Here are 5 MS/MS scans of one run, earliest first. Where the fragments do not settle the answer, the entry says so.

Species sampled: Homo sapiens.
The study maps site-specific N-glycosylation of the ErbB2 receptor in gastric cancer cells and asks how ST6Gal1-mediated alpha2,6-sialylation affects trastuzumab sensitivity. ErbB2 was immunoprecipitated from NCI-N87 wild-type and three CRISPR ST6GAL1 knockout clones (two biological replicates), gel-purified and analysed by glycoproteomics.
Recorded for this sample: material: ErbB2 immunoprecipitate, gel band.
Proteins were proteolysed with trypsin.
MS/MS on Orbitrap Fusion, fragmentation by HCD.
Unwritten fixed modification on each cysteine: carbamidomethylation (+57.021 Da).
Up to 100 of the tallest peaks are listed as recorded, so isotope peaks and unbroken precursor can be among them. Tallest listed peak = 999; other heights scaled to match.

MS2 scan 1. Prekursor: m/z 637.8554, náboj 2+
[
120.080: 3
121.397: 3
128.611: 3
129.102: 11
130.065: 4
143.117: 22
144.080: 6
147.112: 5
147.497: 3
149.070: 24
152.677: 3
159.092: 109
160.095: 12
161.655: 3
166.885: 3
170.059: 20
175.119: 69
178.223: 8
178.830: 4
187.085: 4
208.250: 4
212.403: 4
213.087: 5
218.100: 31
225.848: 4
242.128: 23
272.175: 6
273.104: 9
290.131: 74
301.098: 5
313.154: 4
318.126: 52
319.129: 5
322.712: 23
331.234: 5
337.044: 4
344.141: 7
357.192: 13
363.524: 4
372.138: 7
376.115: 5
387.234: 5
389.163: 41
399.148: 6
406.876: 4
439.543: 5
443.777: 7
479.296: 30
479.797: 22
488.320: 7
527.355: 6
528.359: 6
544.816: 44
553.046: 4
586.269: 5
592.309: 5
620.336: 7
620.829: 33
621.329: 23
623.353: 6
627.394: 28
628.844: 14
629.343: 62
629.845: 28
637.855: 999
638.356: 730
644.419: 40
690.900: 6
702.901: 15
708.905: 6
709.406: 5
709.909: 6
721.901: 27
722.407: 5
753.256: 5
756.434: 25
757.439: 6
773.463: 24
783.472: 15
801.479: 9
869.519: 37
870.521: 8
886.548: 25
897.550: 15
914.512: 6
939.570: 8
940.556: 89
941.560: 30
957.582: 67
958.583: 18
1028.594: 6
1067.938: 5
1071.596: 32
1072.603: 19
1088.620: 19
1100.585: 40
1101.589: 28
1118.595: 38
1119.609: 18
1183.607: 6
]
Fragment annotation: y1+ +R (175.119), y5+ (644.419), y5++ (322.712), y6+ +E (773.463), y6++ (387.234), y7+ +L (886.548), y7++ (443.777), y8+ +A (957.582), y8++ (479.296), y9+ +M (1088.620), y9++ (544.816), b2+ +WM (318.126), b3+ +A (389.163), b9+ (1100.585), y5-NH3+ (627.394), y6-NH3+ (756.434), y7-NH3+ (869.519), y8-H2O+ (939.570), y8-NH3+ (940.556), y9-NH3+ (1071.596), a2+ (290.131), parent-H2O++ (628.844), parent-NH3++ (629.343), parent++ (637.855), Imm-W (159.092), Imm-W iso1 (160.095), b2+ iso1 (319.129), y8++ iso1 (479.797), parent-NH3++ iso1 (629.845), parent++ iso1 (638.356), y6-NH3+ iso1 (757.439), y7-NH3+ iso1 (870.521), y8-NH3+ iso1 (941.560), y8+ iso1 (958.583), y9-NH3+ iso1 (1072.603), b9+ iso1 (1101.589)
Best hit: WMALESILRR (high)
Modifications: none
Theoretical neutral mass: 1273.6965 Da
Error: -0.2 ppm
Explained intensity: 83%
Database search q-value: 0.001

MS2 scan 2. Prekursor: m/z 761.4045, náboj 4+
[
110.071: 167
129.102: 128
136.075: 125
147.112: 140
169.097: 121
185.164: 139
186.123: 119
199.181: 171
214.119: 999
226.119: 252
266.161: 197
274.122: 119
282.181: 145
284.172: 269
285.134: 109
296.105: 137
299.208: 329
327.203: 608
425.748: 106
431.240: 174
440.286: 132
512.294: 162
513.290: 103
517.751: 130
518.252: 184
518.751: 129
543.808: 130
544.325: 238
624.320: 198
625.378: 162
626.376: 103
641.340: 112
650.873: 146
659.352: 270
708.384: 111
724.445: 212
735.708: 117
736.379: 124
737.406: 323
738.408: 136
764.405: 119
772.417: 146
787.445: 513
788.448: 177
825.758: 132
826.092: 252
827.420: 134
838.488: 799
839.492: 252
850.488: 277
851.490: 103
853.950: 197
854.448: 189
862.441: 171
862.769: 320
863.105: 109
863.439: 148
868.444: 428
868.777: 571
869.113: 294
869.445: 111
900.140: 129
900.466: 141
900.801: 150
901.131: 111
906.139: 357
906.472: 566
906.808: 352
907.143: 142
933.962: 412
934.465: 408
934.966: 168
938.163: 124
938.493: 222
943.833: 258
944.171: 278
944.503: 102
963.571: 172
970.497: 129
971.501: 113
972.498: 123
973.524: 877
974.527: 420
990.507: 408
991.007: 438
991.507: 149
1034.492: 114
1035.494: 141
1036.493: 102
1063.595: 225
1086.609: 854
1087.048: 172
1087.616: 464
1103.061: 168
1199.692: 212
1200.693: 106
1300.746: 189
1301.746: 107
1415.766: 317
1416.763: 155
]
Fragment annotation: y1+ +K (147.112), y2+ +H (284.172), y3+ +F (431.240), y4+ +I (544.325), y5+ +D (659.352), y6+ +K (787.445), y7+ +W (973.524), y8+ +L (1086.609), y8++ (543.808), y9+ +I (1199.692), y10+ +T (1300.746), y10++ (650.873), y11+ +D (1415.766), y11++ (708.384), y12++ +Q (772.417), y13++ +Y (853.950), y14++ +C (933.962), y15++ +L (990.507), y17++ +PQ (1103.061), y17+++ (735.708), y19+++ +RN (825.758), y20+++ +Q (868.444), y21+++ +I (906.139), y22+++ +L (943.833), b3+ +GGV (214.119), b4+ +L (327.203), b5+ +I (440.286), b7+ +QR (724.445), b8+ +N (838.488), b10+ +PQ (1063.595), y1-H2O+ (129.102), y2-H2O+ (266.161), y5-H2O+ (641.340), a3+ (186.123), a4+ (299.208), PQ internal (226.119), LC internal (274.122), FH internal (285.134), IQRN internal (512.294), Imm-H (110.071), Imm-Y (136.075), y6+ iso1 (788.448), y19+++ iso1 (826.092), b8+ iso1 (839.492), y13++ iso1 (854.448), y20+++ iso1 (868.777), y20+++ iso2 (869.113), y20+++ iso3 (869.445), y21+++ iso1 (906.472), y21+++ iso2 (906.808), y21+++ iso3 (907.143), y14++ iso1 (934.465), y14++ iso2 (934.966), y22+++ iso1 (944.171), y22+++ iso2 (944.503), y7+ iso1 (974.527), y15++ iso1 (991.007), y15++ iso2 (991.507), y8+ iso1 (1087.616), y9+ iso1 (1200.693), y10+ iso1 (1301.746), y11+ iso1 (1416.763)
Best hit: GGVLIQRNPQLCYQDTILWKDIFHK (high)
Modifications: only the fixed ones
Theoretical neutral mass: 3041.5909 Da
Error: -0.7 ppm
Explained intensity: 75%
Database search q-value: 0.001

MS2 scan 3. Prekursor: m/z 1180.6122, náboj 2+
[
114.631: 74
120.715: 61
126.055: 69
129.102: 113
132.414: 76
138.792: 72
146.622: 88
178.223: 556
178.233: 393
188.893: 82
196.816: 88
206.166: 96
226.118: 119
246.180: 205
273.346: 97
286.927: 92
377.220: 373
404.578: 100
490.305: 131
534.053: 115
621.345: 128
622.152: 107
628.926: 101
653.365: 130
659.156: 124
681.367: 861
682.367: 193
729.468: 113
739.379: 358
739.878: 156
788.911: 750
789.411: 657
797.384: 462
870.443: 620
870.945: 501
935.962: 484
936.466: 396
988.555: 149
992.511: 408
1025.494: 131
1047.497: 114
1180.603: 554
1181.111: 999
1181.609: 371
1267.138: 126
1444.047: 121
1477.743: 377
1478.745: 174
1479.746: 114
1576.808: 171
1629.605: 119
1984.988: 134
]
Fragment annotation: y2+ +VK (246.180), y3+ +M (377.220), y4+ +I (490.305), y5+ +M (621.345), b6+ (681.367), b9+ +PPI (988.555), b13+ (1477.743), b13++ (739.379), b14+ +V (1576.808), b14++ (788.911), b15++ +Y (870.443), b16++ +M (935.962), b17++ +I (992.511), y1-H2O+ (129.102), parent++ (1180.603), PQ internal (226.118), b6+ iso1 (682.367), b13++ iso1 (739.878), b14++ iso1 (789.411), b15++ iso1 (870.945), b16++ iso1 (936.466), parent++ iso1 (1181.111), parent++ iso2 (1181.609), b13+ iso1 (1478.745), b13+ iso2 (1479.746)
Best hit: GERLPQPPICTIDVYMIMVK (fairly high)
Modifications: only the fixed ones
Theoretical neutral mass: 2359.2102 Da
Error: -0.2 ppm
Explained intensity: 71%
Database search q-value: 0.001

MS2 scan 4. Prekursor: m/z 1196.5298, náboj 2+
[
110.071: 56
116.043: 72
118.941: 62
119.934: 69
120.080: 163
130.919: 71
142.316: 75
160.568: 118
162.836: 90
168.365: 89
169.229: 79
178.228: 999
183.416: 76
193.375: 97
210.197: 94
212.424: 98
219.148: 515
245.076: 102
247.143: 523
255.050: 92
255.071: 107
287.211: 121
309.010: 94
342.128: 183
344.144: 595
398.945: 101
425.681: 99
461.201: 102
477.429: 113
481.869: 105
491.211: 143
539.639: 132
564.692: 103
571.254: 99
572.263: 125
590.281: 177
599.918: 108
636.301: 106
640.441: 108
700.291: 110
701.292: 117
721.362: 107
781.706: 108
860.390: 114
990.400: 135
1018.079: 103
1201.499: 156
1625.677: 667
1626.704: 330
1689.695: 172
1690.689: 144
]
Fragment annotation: y4+ (571.254), y5+ +E (700.291), y10+ (1201.499), y14+ (1689.695), b2+ +VF (247.143), b5+ +LDD (590.281), y5-CH4SO+ (636.301), b5-H2O+ (572.263), a2+ (219.148), PED internal (342.128), LDD internal (344.144), FLDD internal (491.211), Imm-F (120.080), y14+ iso1 (1690.689)
Best hit: VFLDDLPEDFSDALDEYNM(ox)K (fairly high)
Modifications: oxidation on M19
Theoretical neutral mass: 2391.0464 Da
Error: -0.6 ppm
Explained intensity: 38%
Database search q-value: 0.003

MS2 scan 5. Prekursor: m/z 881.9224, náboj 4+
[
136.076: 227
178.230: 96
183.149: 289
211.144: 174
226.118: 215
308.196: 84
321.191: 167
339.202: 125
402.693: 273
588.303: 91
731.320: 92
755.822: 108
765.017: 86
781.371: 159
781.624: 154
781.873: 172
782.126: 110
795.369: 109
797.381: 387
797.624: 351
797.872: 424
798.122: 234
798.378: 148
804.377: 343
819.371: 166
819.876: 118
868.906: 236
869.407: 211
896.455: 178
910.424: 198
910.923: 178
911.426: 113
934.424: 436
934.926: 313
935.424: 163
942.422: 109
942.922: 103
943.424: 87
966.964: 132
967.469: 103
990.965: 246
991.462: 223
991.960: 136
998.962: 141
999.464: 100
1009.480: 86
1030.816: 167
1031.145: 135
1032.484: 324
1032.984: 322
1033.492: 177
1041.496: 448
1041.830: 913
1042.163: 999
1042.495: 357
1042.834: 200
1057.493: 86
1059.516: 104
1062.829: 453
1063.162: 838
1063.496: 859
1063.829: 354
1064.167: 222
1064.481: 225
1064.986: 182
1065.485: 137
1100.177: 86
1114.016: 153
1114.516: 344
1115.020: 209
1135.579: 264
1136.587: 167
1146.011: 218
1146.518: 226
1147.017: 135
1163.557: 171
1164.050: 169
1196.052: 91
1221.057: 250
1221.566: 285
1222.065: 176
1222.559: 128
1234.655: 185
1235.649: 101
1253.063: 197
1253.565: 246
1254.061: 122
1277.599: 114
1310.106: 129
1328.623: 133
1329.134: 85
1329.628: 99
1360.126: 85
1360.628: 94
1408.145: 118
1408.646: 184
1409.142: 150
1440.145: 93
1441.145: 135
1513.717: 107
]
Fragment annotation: y4+ (588.303), y6+ +SE (804.377), y6++ (402.693), y8+ +ID (1032.484), y12++ (819.371), y13++ +V (868.906), y14++ +M (934.424), y15++ +I (990.965), y16++ +M(ox) (1064.481), y17++ +Y (1146.011), y19++ +DV (1253.063), y21++ +TI (1360.126), y22++ +C (1440.145), y25+++ +PPI (1062.829), b2+ +LP (211.144), b3+ +Q (339.202), b10+ (1135.579), b11+ +V (1234.655), y17-CH4SO++ (1114.016), y19-CH4SO++ (1221.057), y22-CH4SO++ (1408.145), b3-H2O+ (321.191), a2+ (183.149), PQ internal (226.118), PPI internal (308.196), Imm-Y (136.076), y12++ iso1 (819.876), y13++ iso1 (869.407), y14++ iso1 (934.926), y14++ iso2 (935.424), y15++ iso1 (991.462), y15++ iso2 (991.960), y8+ iso1 (1033.492), y25+++ iso1 (1063.162), y25+++ iso2 (1063.496), y25+++ iso3 (1063.829), y16++ iso1 (1064.986), y16++ iso2 (1065.485), y17-CH4SO++ iso1 (1114.516), y17-CH4SO++ iso2 (1115.020), b10+ iso1 (1136.587), y17++ iso1 (1146.518), y17++ iso2 (1147.017), y19-CH4SO++ iso1 (1221.566), y19-CH4SO++ iso2 (1222.065), y19-CH4SO++ iso3 (1222.559), b11+ iso1 (1235.649), y19++ iso1 (1253.565), y19++ iso2 (1254.061), y21++ iso1 (1360.628), y22-CH4SO++ iso1 (1408.646), y22-CH4SO++ iso2 (1409.142)
Best hit: LPQPPICTIDVYM(ox)IMVKCWMIDSECRPR (low); alternatively LPQPPICTIDVYMIM(ox)VKCWMIDSECRPR (low)
The site of the modification is ambiguous.